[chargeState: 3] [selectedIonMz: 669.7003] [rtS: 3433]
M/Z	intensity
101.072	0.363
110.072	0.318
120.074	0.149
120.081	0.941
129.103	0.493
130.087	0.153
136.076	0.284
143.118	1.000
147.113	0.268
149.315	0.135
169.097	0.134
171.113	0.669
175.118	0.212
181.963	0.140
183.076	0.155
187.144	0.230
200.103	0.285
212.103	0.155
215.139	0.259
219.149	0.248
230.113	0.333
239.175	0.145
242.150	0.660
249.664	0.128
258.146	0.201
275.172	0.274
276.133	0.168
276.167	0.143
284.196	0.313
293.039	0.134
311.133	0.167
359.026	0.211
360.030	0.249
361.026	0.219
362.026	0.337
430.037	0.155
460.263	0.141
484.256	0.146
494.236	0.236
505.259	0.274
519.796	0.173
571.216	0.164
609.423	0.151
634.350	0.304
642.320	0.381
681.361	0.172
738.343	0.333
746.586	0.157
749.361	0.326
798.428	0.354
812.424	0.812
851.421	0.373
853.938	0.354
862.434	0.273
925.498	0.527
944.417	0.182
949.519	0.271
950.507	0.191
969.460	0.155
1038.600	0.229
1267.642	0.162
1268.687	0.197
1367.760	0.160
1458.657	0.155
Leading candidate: GLLQEAQTQLIGLHTEQK
ID confidence: near certain, 99%
Elemental formula: C87H147N25O29 | Precursor mass error: -0.3 ppm | Matched intensity: 42% | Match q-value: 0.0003 | Source protein: Sperm-associated antigen 5 (Spag5, Q7TME2) | Position in protein: 582-599 | Observed mass: 2006.079 Da | Stretches of unproven order: G1-L2, E5-Q7, T8-Q9, G12-L13, T15-E16
Peak labels: 147.113 (y1); 275.172 (y2); 505.259 (y4); 642.320 (y5); 812.424 (y7); 925.498 (y8); 1038.600 (y9); 519.796 (y9(2+)); 634.350 (y11(2+)); 798.428 (y14(2+)); 171.113 (b2); 284.196 (b3); 129.103 (y1-18); 130.087 (y1-17); 258.146 (y2-17); 853.938 (y15-17(2+)); 143.118 (a2); 101.072 (Q immonium); 110.072 (H immonium)

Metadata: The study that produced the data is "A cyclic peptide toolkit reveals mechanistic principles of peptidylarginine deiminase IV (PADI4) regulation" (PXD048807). Sample species: Mus musculus. Conditions of this sample: strain: E14 mouse embryonic stem cells; material: cell lysate; genotype: stable expression of human PADI4; extract: cyclic peptide pull-down. Digestion of the proteins employed trypsin. The mass spectrometer used was Q Exactive, with HCD as the fragmentation method.